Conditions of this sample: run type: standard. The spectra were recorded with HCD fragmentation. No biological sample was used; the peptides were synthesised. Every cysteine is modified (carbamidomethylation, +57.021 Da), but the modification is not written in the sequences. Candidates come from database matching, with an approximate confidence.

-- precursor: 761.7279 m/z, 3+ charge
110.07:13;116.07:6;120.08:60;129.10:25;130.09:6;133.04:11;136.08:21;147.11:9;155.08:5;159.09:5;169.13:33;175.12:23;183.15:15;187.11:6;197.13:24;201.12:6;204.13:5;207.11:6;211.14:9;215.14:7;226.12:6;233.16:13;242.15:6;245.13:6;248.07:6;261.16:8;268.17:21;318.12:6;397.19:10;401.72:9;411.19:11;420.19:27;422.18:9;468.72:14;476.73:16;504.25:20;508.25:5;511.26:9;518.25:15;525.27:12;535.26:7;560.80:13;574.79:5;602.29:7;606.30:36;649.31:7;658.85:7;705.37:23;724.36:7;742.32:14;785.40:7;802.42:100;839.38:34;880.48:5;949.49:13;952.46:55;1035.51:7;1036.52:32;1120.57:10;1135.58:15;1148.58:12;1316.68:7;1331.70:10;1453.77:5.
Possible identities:
- LPGCPRGVDPVVSFPVALSCR 99%
Modified residues: only the fixed ones
Elemental formula: C100H163N29O28S2
Precursor error: -2.0 ppm
Explained intensity: 62%
Cleavages seen: 12 of 20
Precursor neutral mass: 2282.162 Da
Peaks accounted for: {"802.42": "y7", "120.08": "Imm-F", "952.46": "b9", "606.30": "y5", "169.13": "internal PV-CO", "1036.52": "y9", "197.13": "internal PV", "705.37": "y6", "175.12": "y1", "268.17": "b3", "476.73": "b9^2+", "1135.58": "y10", "183.15": "a2", "949.49": "y8", "1148.58": "b11", "133.04": "Imm-C(cam)", "1331.70": "y12", "422.18": "y3", "211.14": "b2", "401.72": "y7^2+", "658.85": "b13-H2O^2+", "535.26": "y4", "785.40": "y7-NH3", "1316.68": "b13-H2O", "245.13": "internal FP", "201.12": "internal LS", "187.11": "internal VS", "248.07": "internal SC", "318.12": "y2-NH3", "574.79": "b11^2+", "155.08": "internal PG"}